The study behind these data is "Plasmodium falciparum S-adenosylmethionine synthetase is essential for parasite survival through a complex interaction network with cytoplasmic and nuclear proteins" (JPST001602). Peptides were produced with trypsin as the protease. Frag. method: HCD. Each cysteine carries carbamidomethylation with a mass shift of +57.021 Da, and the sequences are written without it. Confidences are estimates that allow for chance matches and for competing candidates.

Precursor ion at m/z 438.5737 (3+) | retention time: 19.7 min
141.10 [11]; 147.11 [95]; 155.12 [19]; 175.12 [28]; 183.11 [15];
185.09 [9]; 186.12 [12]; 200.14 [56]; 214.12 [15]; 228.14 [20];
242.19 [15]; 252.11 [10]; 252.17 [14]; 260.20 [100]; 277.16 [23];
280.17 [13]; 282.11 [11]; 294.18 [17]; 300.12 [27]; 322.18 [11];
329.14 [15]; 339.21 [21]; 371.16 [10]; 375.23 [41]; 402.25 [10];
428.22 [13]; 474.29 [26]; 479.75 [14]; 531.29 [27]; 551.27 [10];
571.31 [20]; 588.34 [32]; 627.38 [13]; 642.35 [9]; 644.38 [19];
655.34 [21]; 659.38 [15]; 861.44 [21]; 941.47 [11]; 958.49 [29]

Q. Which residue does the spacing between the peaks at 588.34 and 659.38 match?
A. The gap is 71.04, which matches alanine (A), residue mass 71.04.

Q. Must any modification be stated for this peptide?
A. No, there is none to report.

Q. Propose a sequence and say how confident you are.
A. NLKPSDANVDIK (0.99)

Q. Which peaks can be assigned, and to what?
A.
147.11: y1
260.20: y2
375.23: y3
474.29: y4
588.34: y5
659.38: y6
958.49: y9
479.75: y9^2
228.14: b2
655.34: b6
242.19: y2-H2O
571.31: y5-NH3
642.35: y6-NH3
941.47: y9-NH3
339.21: b3-NH3
200.14: a2
185.09: int. PS
186.12: int. NV-CO
214.12: int. NV
282.11: int. PSD-H2O
300.12: int. PSD
329.14: int. NVD
371.16: int. PSDA
428.22: int. KPSD

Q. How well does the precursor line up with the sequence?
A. The calculated m/z equals 438.5735; accordingly, the error equals +0.4 ppm.

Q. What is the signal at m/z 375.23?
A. The ion observed at m/z 375.23 is y3. It represents the last 3 residues (DIK), charge 1+.

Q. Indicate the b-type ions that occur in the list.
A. b2 and b6.

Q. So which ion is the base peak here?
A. That peak, m/z 260.20, is y2: the last 2 residues (IK), charge 1+.